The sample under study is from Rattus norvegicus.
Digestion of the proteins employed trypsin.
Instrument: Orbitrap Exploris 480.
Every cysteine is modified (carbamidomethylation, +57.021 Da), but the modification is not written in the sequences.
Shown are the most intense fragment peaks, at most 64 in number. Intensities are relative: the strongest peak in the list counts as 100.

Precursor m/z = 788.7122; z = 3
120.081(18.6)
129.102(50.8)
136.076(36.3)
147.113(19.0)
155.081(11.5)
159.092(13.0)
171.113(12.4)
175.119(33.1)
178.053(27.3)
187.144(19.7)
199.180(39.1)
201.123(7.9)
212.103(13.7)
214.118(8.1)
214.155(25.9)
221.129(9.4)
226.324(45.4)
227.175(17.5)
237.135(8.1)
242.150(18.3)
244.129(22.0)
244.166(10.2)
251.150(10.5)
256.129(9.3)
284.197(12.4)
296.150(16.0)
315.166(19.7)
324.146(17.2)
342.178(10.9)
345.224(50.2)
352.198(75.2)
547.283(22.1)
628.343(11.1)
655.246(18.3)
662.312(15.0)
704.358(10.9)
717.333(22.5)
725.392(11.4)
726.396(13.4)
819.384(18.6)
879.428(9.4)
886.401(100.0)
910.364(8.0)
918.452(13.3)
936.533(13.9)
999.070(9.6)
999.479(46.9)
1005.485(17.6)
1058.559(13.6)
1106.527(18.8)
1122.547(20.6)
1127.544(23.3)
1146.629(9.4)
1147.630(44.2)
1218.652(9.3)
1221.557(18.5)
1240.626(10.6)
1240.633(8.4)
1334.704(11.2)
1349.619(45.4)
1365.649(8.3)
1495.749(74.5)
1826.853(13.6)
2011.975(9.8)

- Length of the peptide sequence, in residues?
  The peptide is 21 residues long.

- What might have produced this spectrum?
  TLHWDTDPSALQLHSDSDLGR (confidence 0.99)

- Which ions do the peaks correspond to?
  886.401  y8
352.198  b3
1495.749  y14
345.224  y3
999.479  y9
175.119  y1
1127.544  y10
717.333  y19^3
547.283  y5
187.144  a2
662.312  y6
1826.853  y17
159.092  W immonium
1240.626  y11
256.129  int. PSA
1365.649  b12